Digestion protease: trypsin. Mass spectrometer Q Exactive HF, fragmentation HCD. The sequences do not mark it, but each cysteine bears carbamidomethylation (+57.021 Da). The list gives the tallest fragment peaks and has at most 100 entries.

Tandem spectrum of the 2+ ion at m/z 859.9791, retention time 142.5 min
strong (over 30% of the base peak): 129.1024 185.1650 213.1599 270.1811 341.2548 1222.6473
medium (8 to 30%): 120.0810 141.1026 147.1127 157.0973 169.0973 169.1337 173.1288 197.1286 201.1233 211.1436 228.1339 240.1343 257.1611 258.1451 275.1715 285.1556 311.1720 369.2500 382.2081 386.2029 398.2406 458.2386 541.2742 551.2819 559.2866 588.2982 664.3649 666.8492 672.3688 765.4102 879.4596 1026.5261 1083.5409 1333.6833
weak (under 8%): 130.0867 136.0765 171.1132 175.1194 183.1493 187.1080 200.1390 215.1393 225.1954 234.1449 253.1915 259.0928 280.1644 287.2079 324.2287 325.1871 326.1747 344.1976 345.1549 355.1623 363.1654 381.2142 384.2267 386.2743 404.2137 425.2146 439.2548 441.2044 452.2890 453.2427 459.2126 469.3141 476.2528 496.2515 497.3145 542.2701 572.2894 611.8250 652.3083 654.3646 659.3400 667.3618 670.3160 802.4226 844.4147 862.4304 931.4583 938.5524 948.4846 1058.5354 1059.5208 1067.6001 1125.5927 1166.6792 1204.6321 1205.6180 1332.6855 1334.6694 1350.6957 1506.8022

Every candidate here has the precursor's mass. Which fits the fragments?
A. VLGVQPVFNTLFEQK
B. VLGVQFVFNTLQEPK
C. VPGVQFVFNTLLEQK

A (VLGVQPVFNTLFEQK).

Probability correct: 99%
Labelled peaks: 147.1127 -> y1 | 275.1715 -> y2 | 404.2137 -> y3 | 551.2819 -> y4 | 664.3649 -> y5 | 765.4102 -> y6 | 879.4596 -> y7 | 1026.5261 -> y8 | 1125.5927 -> y9 | 1222.6473 -> y10 | 611.8250 -> y10^2 | 1350.6957 -> y11 | 1506.8022 -> y13 | 213.1599 -> b2 | 270.1811 -> b3 | 369.2500 -> b4 | 129.1024 -> y1-18 | 130.0867 -> y1-17 | 257.1611 -> y2-18 | 258.1451 -> y2-17 | 386.2029 -> y3-18 | 862.4304 -> y7-17 | 1204.6321 -> y10-18 | 1205.6180 -> y10-17 | 1332.6855 -> y11-18 | 1333.6833 -> y11-17 | 666.8492 -> y11-18^2 | 185.1650 -> a2 | 341.2548 -> a4 | 157.0973 -> int GV | 169.1337 -> int PV-28 | 171.1132 -> int LG | 197.1286 -> int PV | 200.1390 -> int VQ-28 | 215.1393 -> int TL | 228.1339 -> int VQ | 285.1556 -> int GVQ | 325.1871 -> int VQP | 344.1976 -> int PVF | 345.1549 -> int FNT-18 | 363.1654 -> int FNT | 382.2081 -> int GVQP | 398.2406 -> int LGVQ | 458.2386 -> int PVFN | 476.2528 -> int FNTL | 559.2866 -> int PVFNT | 672.3688 -> int PVFNTL | 120.0810 -> immonium F